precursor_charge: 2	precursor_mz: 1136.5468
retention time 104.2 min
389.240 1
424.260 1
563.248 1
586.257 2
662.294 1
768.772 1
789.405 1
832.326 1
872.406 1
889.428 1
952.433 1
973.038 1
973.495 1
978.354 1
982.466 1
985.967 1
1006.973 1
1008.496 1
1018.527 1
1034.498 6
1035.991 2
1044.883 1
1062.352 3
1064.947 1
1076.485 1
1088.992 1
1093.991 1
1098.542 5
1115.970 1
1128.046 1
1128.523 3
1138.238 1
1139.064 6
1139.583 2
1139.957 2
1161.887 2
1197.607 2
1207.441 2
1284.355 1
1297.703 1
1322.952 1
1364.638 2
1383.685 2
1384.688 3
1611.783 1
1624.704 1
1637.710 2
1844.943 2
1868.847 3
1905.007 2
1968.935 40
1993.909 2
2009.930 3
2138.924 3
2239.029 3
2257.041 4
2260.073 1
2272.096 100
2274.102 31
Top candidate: GFVPNM[+15.9949]QVEGVFYVNDALEK
P(correct): 90%
PTMs: oxidation on M6
Formula: C103H154N24O32S
Monoisotopic mass: 2271.0882 Da
Intensity explained: 59%
Cleavages seen: 7 of 19
From protein: RNA-splicing ligase RtcB homolog (RTCB, Q9Y3I0)
Precursor neutral mass: 2271.079 Da
Peaks accounted for:
389.240 y3
662.294 b6
872.406 b8-NH3
889.428 b8
1034.498 y18++
1098.542 y9
1128.046 p-NH3++
1197.607 y10
1383.685 y12
1384.688 y12 M+1
1968.935 y17
2272.096 p

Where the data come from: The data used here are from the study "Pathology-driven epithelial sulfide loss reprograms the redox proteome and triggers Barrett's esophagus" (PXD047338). Origin (species): Homo sapiens. The sample: material: esophageal biopsy. The enzyme used for digestion was trypsin. Instrument = timsTOF Pro 2.